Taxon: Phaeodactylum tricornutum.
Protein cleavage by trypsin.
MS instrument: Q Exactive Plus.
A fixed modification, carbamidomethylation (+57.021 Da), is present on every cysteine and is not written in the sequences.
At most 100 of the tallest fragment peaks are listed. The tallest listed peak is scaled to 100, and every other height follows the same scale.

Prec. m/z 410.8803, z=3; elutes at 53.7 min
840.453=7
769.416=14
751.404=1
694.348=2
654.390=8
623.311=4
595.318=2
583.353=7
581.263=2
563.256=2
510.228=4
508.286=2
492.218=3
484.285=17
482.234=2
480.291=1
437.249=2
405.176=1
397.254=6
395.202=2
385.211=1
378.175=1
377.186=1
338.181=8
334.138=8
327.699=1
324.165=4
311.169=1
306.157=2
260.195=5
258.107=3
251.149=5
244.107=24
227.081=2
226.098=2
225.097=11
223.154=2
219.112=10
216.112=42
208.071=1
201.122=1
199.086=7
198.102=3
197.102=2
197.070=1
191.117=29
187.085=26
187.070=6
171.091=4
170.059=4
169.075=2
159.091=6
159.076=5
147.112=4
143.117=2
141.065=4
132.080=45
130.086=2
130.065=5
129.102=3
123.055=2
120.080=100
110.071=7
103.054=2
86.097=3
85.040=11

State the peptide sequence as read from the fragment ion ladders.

From precursor m/z 410.8803 and charge 3+, the neutral mass comes to 1229.619 Da.

y series | from C-terminus | start H2O + H+ (19.018):
y1 147.112: +128.094 = K
y2 260.195: +113.083 = L/I
y3 397.254: +137.059 = H
y4 484.285: +87.031 = S
y5 583.353: +99.068 = V
y6 654.390: +71.037 = A
y7 769.416: +115.026 = D
y8 840.453: +71.037 = A
From the last y ion to the intact peptide (MH+): 390.17 = a gap, not read here

That gives [390.17]ADAVSHLK; these steps do not settle the rest. I and L are not distinguished.

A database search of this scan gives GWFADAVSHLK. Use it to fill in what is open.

390.17 = GWF (calculated 390.169)
Peptide mass: 1229.619 Da (calculated).

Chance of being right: 95%
Fragment annotation: [(147.112, "y_1"), (260.195, "y_2"), (397.254, "y_3"), (484.285, "y_4"), (583.353, "y_5"), (654.390, "y_6"), (327.699, "y_6^2+"), (769.416, "y_7"), (385.211, "y_7^2+"), (840.453, "y_8"), (244.107, "b_2"), (129.102, "y_1-18"), (130.086, "y_1-17"), (751.404, "y_7-18"), (226.098, "b_2-18"), (216.112, "a_2"), (159.076, "internal AD-28"), (187.070, "internal AD"), (191.117, "internal FA-28"), (197.102, "internal SH-28"), (219.112, "internal FA"), (223.154, "internal HL-28"), (225.097, "internal SH"), (251.149, "internal HL"), (258.107, "internal ADA"), (306.157, "internal VSH-18"), (324.165, "internal VSH"), (334.138, "internal FAD"), (338.181, "internal SHL"), (395.202, "internal AVSH"), (405.176, "internal FADA"), (437.249, "internal VSHL"), (86.097, "imm. L/I"), (110.071, "imm. H"), (120.080, "imm. F"), (159.091, "imm. W")]